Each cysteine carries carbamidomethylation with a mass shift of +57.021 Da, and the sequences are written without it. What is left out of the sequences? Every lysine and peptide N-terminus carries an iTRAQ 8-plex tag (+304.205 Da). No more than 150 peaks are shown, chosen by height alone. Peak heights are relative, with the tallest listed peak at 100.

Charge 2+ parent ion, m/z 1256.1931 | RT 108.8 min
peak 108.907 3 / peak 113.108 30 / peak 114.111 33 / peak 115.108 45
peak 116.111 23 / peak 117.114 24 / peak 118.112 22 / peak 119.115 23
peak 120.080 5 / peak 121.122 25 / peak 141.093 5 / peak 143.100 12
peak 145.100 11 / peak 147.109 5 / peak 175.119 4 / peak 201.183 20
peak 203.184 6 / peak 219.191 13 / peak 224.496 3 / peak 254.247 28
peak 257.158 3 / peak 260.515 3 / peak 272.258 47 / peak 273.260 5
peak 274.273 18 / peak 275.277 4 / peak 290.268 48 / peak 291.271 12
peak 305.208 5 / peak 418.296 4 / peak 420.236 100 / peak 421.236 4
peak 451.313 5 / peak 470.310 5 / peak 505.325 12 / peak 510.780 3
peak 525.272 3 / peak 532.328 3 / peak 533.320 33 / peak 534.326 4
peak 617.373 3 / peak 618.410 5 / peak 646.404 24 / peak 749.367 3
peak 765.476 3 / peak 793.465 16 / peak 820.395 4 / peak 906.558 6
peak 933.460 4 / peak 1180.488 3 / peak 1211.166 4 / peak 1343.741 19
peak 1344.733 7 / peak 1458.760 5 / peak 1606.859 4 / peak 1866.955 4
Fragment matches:
175.119 y1
470.310 y4
617.373 y5
1343.741 y13
1458.760 y14
420.236 b1
533.320 b2
646.404 b3
793.465 b4
906.558 b5
257.158 y2-NH3
505.325 a2
618.410 a3
765.476 a4
305.208 tag ion
113.108 reporter ion
114.111 reporter ion
115.108 reporter ion
116.111 reporter ion
117.114 reporter ion
118.112 reporter ion
119.115 reporter ion
121.122 reporter ion
421.236 b1 M+1
534.326 b2 M+1
1344.733 y13 M+1
Best hit: DILFLFDGSANLVGQFPVVR
Estimated confidence: 0.99
Modified residues: only the fixed ones
Intensity explained: 63%
Bonds covered: 10 of 19
Protein: Collagen alpha-3(VI) chain (COL6A3, P12111)
Position in protein: 837-856
Protein's organism: Homo sapiens
Precursor neutral mass: 2510.372 Da
Stretches of unproven order: G8-Q15, P17-V19

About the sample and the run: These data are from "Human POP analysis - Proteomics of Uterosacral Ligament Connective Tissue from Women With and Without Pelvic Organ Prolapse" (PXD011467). The material is from Homo sapiens. Sample conditions: material: uterosacral ligament connective tissue. Digestion of the proteins employed trypsin. Instrument used: Q Exactive.